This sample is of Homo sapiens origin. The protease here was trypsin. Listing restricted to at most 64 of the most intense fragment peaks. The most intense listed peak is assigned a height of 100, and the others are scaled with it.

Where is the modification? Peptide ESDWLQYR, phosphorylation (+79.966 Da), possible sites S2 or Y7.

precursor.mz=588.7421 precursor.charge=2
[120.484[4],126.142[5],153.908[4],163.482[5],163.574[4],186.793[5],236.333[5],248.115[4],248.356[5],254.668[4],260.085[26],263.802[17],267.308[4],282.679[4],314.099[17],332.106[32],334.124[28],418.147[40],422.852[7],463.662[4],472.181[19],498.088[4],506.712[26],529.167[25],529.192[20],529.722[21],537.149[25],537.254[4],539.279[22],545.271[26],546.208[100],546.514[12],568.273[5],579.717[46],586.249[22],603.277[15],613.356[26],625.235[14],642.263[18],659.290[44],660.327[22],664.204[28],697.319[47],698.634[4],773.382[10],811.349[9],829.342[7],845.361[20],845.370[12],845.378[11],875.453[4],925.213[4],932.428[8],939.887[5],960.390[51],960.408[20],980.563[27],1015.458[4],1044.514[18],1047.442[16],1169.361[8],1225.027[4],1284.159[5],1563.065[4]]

The modification is placed on Y7, which gives ESDWLQY[Phospho]R. The ions y3 at 546.208, y4 at 659.290 and y6 at 960.390 fit Y7 and not S2.

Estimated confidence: 99%
Explained peaks:
314.099  b3-H2O
332.106  b3
418.147  y2
472.181  y6-NH3^2
546.208  y3
642.263  y4-NH3
659.290  y4
845.370  y5
960.390  y6
1047.442  y7